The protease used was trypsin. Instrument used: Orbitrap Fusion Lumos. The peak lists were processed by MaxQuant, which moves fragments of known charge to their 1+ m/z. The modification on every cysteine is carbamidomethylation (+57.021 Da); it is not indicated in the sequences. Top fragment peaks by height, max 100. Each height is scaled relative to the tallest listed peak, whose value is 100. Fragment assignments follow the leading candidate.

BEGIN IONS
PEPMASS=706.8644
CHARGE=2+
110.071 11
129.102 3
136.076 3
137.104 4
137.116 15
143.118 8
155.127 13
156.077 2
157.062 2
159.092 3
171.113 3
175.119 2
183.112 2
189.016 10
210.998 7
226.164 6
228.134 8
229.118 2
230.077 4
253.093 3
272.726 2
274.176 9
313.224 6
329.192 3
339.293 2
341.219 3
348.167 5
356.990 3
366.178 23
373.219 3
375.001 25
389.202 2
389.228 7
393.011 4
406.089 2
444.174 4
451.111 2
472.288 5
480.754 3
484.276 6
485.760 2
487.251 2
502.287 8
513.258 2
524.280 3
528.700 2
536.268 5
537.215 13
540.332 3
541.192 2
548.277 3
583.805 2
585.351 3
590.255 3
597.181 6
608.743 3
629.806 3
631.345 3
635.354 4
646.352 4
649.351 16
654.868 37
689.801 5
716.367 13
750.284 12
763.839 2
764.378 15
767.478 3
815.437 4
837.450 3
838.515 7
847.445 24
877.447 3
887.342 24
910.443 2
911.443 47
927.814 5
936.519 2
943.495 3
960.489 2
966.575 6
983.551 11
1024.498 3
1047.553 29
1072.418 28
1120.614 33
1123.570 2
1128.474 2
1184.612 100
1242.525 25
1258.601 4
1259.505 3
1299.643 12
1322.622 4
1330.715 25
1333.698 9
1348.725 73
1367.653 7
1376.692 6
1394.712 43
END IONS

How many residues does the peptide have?
Residues: 11.

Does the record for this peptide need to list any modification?
Yes; a heavy SILAC label on K4, oxidation on M8 and a heavy SILAC label on K11.

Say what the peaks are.
* 155.127 = y1 +K(+8.01)
* 226.164 = y2 +A
* 389.228 = y3 +Y
* 536.268 = y4 +M(+15.99)
* 911.443 = y7 +FDL
* 1047.553 = y8 +K(+8.01)
* 524.280 = y8++
* 1184.612 = y9 +H
* 1299.643 = y10 +D
* 229.118 = b2 +LD
* 366.178 = b3 +H
* 502.287 = b4 +K(+8.01)
* 649.351 = b5 +F
* 764.378 = b6 +D
* 1024.498 = b8 +LM(+15.99)
* 1258.601 = b10 +YA
* 629.806 = b10++
* 137.116 = y1-H2O
* 585.351 = y5-CH4SO
* 847.445 = y7-CH4SO
* 983.551 = y8-CH4SO
* 1120.614 = y9-CH4SO
* 583.805 = y9-H2O++
* 348.167 = b3-H2O
* 484.276 = b4-H2O
* 631.345 = b5-H2O
* 1123.570 = b9-CH4SO
* 389.202 = DHK(+8.01) internal
* 110.071 = Imm-H
* 136.076 = Imm-Y

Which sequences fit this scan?
LDHK(+8.01)FDLM(+15.99)YAK(+8.01)
Probability: 99%

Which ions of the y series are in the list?
y1, y2, y3, y4, y7, y8, y9 and y10.